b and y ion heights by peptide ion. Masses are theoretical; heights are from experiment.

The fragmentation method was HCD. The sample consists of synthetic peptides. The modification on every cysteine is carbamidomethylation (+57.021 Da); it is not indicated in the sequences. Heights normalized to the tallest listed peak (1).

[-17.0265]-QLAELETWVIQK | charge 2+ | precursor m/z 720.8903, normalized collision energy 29
147.113 0.22 y1
225.123 0.07 b2
275.171 0.35 y2
296.160 0.45 b3
387.729 0.01 y6^2
388.255 0.55 y3
425.203 1.00 b4
487.324 0.36 y4
508.792 0.03 y8^2
538.287 0.32 b5
667.330 0.12 b6
673.403 0.33 y5
768.377 0.13 b7
774.451 0.72 y6
903.493 0.86 y7
954.457 0.02 b8
1016.578 0.58 y8
1053.525 0.03 b9
1145.620 0.07 y9

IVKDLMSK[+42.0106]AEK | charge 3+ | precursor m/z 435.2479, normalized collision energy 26
147.113 0.17 y1
213.160 0.14 b2
276.155 0.04 y2
302.669 0.09 y5^2
347.193 0.22 y3
424.731 0.02 y7^2
456.282 0.04 b4
517.298 0.17 y4
546.292 0.78 y9^2
569.366 0.24 b5
579.315 0.13 b10^2
595.826 0.60 y10^2
604.330 1.00 y5
735.371 0.19 y6
848.455 0.14 y7
963.482 0.45 y8

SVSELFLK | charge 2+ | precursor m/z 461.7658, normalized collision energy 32
147.113 0.10 y1
187.108 0.27 b2
260.197 0.21 y2
407.265 0.17 y3
520.349 0.15 y4
649.392 0.07 y5
736.424 1.00 y6
835.492 0.02 y7

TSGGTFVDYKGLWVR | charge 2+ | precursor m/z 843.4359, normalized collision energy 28
175.119 0.17 y1
189.087 0.06 b2
246.108 0.02 b3
274.187 0.08 y2
303.130 0.08 b4
404.178 0.10 b5
460.267 0.20 y3
461.269 0.04 y7^2
518.782 0.03 y8^2
551.246 0.13 b6
568.317 0.06 y9^2
573.351 0.06 y4
630.372 0.59 y5
641.851 0.26 y10^2
650.314 0.11 b7
692.375 0.19 y11^2
720.885 0.27 y12^2
749.396 0.70 y13^2
758.467 0.32 y6
765.341 0.19 b8
792.912 0.32 y14^2
921.531 0.71 y7
928.405 0.04 b9
1036.557 1.00 y8
1056.500 0.03 b10
1113.521 0.04 b11
1135.626 0.59 y9
1226.605 0.08 b12
1282.694 0.38 y10
1383.742 0.08 y11
1412.684 0.02 b13
1440.763 0.04 y12
1497.785 0.11 y13
1511.753 0.05 b14

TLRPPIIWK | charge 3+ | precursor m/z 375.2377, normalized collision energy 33
147.113 0.49 y1
186.124 0.17 b3^2
215.139 0.09 b2
234.650 0.26 b4^2
283.176 0.06 b5^2
328.710 0.03 y5^2
333.192 1.00 y2
371.240 0.76 b3
377.237 0.04 y6^2
446.276 0.36 y3
455.287 0.24 y7^2
468.293 0.47 b4
511.829 0.20 y8^2
559.360 0.08 y4
656.413 0.07 y5
678.430 0.14 b6
753.466 0.12 y6
791.514 0.02 b7

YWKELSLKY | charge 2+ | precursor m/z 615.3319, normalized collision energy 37
182.081 0.27 y1
310.176 1.00 y2
350.150 0.51 b2
423.260 0.09 y3
440.761 0.06 y7^2
478.245 0.08 b3
510.292 0.28 y4
533.800 0.10 y8^2
607.287 0.44 b4
623.376 0.24 y5
720.372 0.13 b5
752.419 0.39 y6
807.404 0.17 b6
880.514 0.90 y7
920.488 0.10 b7
1066.593 0.20 y8

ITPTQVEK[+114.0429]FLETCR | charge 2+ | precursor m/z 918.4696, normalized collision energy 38
175.119 0.19 y1
215.139 0.09 b2
335.150 0.13 y2
436.197 0.37 y3
565.240 0.39 y4
678.324 0.40 y5
811.404 0.05 y12^2
825.392 0.87 y6
1067.530 0.58 y7
1196.573 1.00 y8
1295.641 0.79 y9
1423.700 0.25 y10
1524.748 0.17 y11
1621.800 0.25 y12

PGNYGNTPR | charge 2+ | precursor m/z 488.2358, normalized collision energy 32
155.081 0.29 b2
175.119 0.04 y1
269.124 0.31 b3
272.172 0.11 y2
373.219 0.06 y3
432.188 0.04 b4
487.262 0.07 y4
544.284 0.52 y5
707.347 0.32 y6
821.390 0.38 y7
878.411 1.00 y8

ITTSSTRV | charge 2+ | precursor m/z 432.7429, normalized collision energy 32
215.139 0.13 b2
375.235 0.02 y3
462.267 0.09 y4
549.299 0.31 y5
650.347 1.00 y6
751.394 0.62 y7

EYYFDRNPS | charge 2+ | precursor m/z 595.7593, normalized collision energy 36
203.103 0.53 y2
293.113 0.23 b2
317.146 0.03 y3
368.175 0.01 y6^2
473.247 0.31 y4
588.274 0.60 y5
735.342 1.00 y6
874.373 0.07 b6
898.405 0.82 y7
988.416 0.09 b7
1061.469 0.05 y8

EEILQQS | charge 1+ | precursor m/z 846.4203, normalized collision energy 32
234.108 0.30 y2
259.092 1.00 b2
362.167 0.10 y3
372.177 0.90 b3
485.261 0.14 b4

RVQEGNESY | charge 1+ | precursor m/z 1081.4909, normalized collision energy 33
256.177 0.10 b2
384.235 0.15 b3
513.278 0.98 b4
570.299 0.21 b5
684.342 0.18 b6
813.385 1.00 b7
900.417 0.33 b8

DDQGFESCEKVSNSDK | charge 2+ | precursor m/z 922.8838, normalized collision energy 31
147.113 0.26 y1
231.061 0.22 b2
262.140 0.21 y2
349.172 0.35 y3
359.120 0.29 b3
416.141 0.58 b4
463.215 0.21 y4
550.247 1.00 y5
563.210 0.23 b5
577.261 0.09 y10^2
641.783 0.07 y11^2
649.315 0.42 y6
692.252 0.17 b6
715.317 0.21 y12^2
743.828 0.60 y13^2
777.410 0.31 y7
779.284 0.08 b7
807.857 0.79 y14^2
865.370 0.41 y15^2
906.453 0.19 y8
1066.483 0.30 y9
1068.357 0.03 b9
1153.515 0.82 y10
1196.452 0.04 b10
1282.558 0.60 y11
1295.521 0.29 b11
1429.626 0.14 y12
1486.648 0.26 y13
1496.596 0.04 b13
1698.655 0.05 b15